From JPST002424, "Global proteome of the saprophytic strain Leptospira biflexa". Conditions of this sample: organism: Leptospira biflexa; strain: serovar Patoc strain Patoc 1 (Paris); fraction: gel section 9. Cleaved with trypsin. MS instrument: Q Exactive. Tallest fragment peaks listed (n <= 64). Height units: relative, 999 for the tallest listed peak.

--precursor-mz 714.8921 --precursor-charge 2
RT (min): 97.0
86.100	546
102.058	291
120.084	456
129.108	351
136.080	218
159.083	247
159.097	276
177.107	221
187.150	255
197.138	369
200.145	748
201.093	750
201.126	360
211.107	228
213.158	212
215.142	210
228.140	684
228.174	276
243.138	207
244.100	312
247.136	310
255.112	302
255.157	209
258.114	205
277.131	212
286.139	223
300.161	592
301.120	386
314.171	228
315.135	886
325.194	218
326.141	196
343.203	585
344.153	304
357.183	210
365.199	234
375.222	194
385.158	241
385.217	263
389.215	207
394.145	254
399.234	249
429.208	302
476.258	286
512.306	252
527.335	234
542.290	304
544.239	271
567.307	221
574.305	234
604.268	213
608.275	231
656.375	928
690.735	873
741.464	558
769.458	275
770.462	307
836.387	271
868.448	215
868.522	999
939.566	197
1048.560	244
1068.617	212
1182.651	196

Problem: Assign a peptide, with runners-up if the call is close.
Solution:
* VKDIAELVAENID 99%

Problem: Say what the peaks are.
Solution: [(868.522, "b8"), (656.375, "b6"), (315.135, "int(AEN)"), (300.161, "int(DIA)"), (343.203, "b3"), (741.464, "a7"), (86.100, "imm L/I"), (247.136, "y2"), (344.153, "y3-17"), (429.208, "int(DIAE)"), (102.058, "imm E"), (228.174, "b2"), (769.458, "b7"), (544.239, "y5-17"), (527.335, "b5"), (314.171, "int(IAE)"), (325.194, "b3-18"), (1068.617, "b10"), (357.183, "int(ENI)"), (939.566, "b9"), (1182.651, "b11")]

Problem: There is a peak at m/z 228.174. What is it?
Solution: That's b2 at m/z 228.174, in other words the first 2 residues (VK), charge 1+.

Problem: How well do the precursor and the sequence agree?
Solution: Compared with the calculated m/z (714.8827), the error amounts to +13.2 ppm.

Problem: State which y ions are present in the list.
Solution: y2.